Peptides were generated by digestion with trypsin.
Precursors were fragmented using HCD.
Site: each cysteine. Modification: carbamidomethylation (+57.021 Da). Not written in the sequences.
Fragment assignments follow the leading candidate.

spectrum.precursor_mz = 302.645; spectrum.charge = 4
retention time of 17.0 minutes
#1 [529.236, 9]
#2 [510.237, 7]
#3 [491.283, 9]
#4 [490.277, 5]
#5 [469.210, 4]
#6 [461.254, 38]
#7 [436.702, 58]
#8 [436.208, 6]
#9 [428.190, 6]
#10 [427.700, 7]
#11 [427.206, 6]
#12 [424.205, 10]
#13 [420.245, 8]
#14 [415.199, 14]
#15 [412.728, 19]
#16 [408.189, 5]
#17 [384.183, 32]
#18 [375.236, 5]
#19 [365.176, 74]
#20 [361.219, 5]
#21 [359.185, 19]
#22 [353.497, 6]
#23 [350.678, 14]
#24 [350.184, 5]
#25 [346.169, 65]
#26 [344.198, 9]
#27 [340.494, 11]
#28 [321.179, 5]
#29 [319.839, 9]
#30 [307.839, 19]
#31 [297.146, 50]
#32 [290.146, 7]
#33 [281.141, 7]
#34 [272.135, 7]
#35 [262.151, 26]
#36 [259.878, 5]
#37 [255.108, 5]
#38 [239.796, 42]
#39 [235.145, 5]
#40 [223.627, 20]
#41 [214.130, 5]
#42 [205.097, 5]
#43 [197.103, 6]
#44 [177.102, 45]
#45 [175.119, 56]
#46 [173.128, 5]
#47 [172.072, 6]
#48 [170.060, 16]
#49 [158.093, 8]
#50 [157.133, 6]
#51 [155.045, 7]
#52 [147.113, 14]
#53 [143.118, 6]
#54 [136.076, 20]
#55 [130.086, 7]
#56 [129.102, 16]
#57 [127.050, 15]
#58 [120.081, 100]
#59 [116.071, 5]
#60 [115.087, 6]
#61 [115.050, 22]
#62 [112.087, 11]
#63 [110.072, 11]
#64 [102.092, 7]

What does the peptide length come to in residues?
11 residues long.

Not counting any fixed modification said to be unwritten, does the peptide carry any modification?
Negative.

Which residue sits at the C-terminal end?
Arginine, written R.

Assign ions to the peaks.
175.119 is y1 +R | 290.146 is y2 +D | 223.627 is y3^2+ +R | 281.141 is y4^2+ +D | 239.796 is y5^3+ +R | 297.146 is y7^3+ +GD | 346.169 is y8^3+ +F | 259.878 is y8^4+ | 365.176 is y9^3+ +G | 384.183 is y10^3+ +G | 115.050 is b2 +GG | 172.072 is b3 +G | 158.093 is y1-NH3 | 272.135 is y2-H2O | 350.184 is y5-H2O^2+ | 350.678 is y5-NH3^2+ | 408.189 is y6-NH3^2+ | 436.208 is y7-H2O^2+ | 436.702 is y7-NH3^2+ | 510.237 is y8-NH3^2+ | 177.102 is int(GF-CO) | 205.097 is int(GF) | 112.087 is imm. R-NH3 | 120.081 is imm. F

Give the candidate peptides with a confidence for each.
GGGFGDRDRDR
Posterior probability: 0.99
Close rivals: nothing close